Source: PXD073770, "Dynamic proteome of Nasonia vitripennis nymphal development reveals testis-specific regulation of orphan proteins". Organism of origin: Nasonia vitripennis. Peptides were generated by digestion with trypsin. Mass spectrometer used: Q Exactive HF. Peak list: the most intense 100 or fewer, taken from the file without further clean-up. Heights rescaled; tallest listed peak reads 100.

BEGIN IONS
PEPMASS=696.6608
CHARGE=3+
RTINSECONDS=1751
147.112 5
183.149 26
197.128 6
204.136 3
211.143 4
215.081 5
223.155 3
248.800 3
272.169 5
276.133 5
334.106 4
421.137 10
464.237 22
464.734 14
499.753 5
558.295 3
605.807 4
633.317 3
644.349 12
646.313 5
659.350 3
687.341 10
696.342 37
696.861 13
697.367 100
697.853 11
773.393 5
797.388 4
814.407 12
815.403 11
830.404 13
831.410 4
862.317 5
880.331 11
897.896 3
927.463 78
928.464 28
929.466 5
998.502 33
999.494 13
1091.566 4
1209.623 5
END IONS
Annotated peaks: {"272.169": "y2", "558.295": "y5", "659.350": "y6", "773.393": "y7", "830.404": "y8", "927.463": "y9", "464.237": "y9^2+", "998.502": "y10", "499.753": "y10^2+", "880.331": "b8", "862.317": "b8-H2O", "183.149": "int(PI-CO)", "211.143": "int(PI)", "334.106": "int(GEM[Oxidation])", "421.137": "int(SGEM[Oxidation])", "464.734": "y9^2+ isotope", "831.410": "y8 isotope", "928.464": "y9 isotope", "929.466": "y9 2nd isotope"}
Matches:
* ETTQSGEM[Oxidation]PIAPGNTSQAPR, 0.90
Modified residues: oxidation on M8 | Molecular formula: C84H138N26O34S | Error: +0.8 ppm | Explained intensity: 50% | Bonds covered: 8 of 19 | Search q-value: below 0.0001 | Protein: PCI domain-containing protein (A0A7M7M1Y4) | Taxon: Nasonia vitripennis